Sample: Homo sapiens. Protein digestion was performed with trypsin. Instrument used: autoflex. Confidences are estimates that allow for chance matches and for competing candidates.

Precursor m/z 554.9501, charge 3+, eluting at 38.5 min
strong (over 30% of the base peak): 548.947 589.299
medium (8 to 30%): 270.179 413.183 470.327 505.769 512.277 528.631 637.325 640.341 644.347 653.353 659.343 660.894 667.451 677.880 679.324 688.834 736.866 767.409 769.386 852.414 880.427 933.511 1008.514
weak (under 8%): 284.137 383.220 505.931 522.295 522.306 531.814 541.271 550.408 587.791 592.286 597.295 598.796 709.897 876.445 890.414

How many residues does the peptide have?
It has 13 residues.

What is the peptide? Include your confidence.
EDLKPWEKS(ph)PILK (prob. 0.99)

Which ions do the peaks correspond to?
y(5)-H3PO4++ 270.179, int(PW) 284.137, y(6)++ 383.220, int(PWE) 413.183, y(4) 470.327, parent-H3PO4+++ 522.295, parent-H2O+++ 548.947, y(9)++ 589.299, y(5) 637.325, y(10)-H2O++ 644.347, y(10)++ 653.353, y(11)-H3PO4++ 660.894, y(6)-H3PO4 667.451, y(11)++ 709.897, y(12)++ 767.409, b(6) 769.386, y(7)-H2O 876.445, b(7)-H2O 880.427, b(8)-H2O 1008.514

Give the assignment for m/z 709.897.
The ion y(11)++ accounts for m/z 709.897: the last 11 residues (LKPWEKSPILK), charge 2+.

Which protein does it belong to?
Inhibitor of Bruton tyrosine kinase (IBTK, Q9P2D0), residues 1075 to 1087.